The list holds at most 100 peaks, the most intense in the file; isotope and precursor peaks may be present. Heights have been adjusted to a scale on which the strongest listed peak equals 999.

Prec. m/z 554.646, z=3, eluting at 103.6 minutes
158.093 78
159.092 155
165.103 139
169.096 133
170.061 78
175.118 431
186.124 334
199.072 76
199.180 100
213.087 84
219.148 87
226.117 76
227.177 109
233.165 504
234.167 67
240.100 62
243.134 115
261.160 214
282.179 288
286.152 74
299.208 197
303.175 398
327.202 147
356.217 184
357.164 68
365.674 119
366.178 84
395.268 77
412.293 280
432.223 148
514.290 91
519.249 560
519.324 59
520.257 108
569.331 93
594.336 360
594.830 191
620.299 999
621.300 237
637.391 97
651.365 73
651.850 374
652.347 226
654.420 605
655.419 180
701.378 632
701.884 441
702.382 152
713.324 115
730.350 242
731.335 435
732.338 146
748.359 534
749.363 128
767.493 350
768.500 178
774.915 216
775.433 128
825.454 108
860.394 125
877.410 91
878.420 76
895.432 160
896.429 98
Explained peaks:
  175.118 y1 +R
  303.175 y2 +Q
  432.223 y3 +E
  519.249 y4 +S
  620.299 y5 +T
  748.359 y6 +Q
  895.432 y7 +F
  774.915 y12^2
  299.208 b2 +LK(cam)
  412.293 b3 +I
  654.420 b5 +LE
  767.493 b6 +I
  158.093 y1-NH3
  286.152 y2-NH3
  730.350 y6-H2O
  731.335 y6-NH3
  365.674 y6-H2O^2
  877.410 y7-H2O
  282.179 b2-NH3
  395.268 b3-NH3
  637.391 b5-NH3
  199.180 internal-IL-CO
  227.177 internal-IL
  233.165 internal-IF-CO
  243.134 internal-LE
  261.160 internal-IF
  356.217 internal-ILE
  234.167 internal-IF-CO iso1
  366.178 y6-H2O^2 iso1
  520.257 y4 iso1
  621.300 y5 iso1
  655.419 b5 iso1
  732.338 y6-NH3 iso1
  749.363 y6 iso1
  768.500 b6 iso1
  878.420 y7-H2O iso1
  896.429 y7 iso1
Assignment: LK(cam)ILEIFQTSEQR
Confidence in the match: tentative, 55%
Not ruled out: (cam)-LKILEIFQTSEQR (doubtful, 30%)
Protein's organism: Cupriavidus metallidurans

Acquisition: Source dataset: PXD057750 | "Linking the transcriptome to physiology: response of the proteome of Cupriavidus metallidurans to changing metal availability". The sample comes from Cupriavidus metallidurans CH34. Sample conditions: medium: Tris-buffered mineral salt medium with sodium gluconate. The protein sample was treated with trypsin for digestion. Spectra from Orbitrap Exploris 480, fragmentation method HCD.